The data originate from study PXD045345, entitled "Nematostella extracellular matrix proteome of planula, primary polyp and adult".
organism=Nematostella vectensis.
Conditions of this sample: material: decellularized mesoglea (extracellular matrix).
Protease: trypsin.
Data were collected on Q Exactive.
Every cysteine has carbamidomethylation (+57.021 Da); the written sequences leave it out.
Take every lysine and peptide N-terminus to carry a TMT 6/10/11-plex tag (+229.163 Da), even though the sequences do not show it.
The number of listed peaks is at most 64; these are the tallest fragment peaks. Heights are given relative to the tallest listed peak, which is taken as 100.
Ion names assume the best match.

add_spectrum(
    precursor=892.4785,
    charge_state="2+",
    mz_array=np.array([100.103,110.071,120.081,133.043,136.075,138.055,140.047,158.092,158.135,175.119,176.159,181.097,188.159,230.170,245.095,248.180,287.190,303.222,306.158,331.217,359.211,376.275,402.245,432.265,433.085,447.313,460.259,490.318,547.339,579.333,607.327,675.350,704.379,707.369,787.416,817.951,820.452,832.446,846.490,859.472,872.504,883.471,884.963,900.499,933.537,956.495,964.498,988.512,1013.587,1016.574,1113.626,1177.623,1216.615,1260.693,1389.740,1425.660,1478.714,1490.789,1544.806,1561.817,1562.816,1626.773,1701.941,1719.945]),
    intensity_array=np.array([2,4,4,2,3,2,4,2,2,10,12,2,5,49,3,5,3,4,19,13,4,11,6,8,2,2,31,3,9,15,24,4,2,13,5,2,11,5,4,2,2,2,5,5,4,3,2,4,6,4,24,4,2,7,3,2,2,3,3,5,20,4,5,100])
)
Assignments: y(1) = 376.275, y(2) = 490.318, y(3) = 547.339, y(4) = 707.369, y(5) = 820.452, y(6) = 933.537, y(8) = 1177.623, b(1) = 331.217, b(2) = 460.259, b(3) = 607.327, b(4) = 704.379, b(6) = 964.498, y(7)-64 = 1016.574, y(8)-64 = 1113.626, y(9)-64 = 1260.693, y(10)-64 = 1389.740, b(5)-64 = 787.416, b(6)-64 = 900.499, b(7)-64 = 1013.587, a(1) = 303.222, a(2) = 432.265, a(3) = 579.333, precursor-18^2 = 883.471, immonium F = 120.081, immonium C(cam) = 133.043, intact tag = 230.170
First choice: TEFPM[Oxidation]IICGNK
Confidence: 0.99
Chemical formula: C73[13C]8H132N16[15N]2O22S2
Precursor error: +0.6 ppm
Bond coverage: 10 of 10
Protein: Small monomeric GTPase (NEMVEDRAFT_v1g187679, A7SAS1)
Organism: Nematostella vectensis
Observed mass: 1782.942 Da
Order not shown by the fragments: none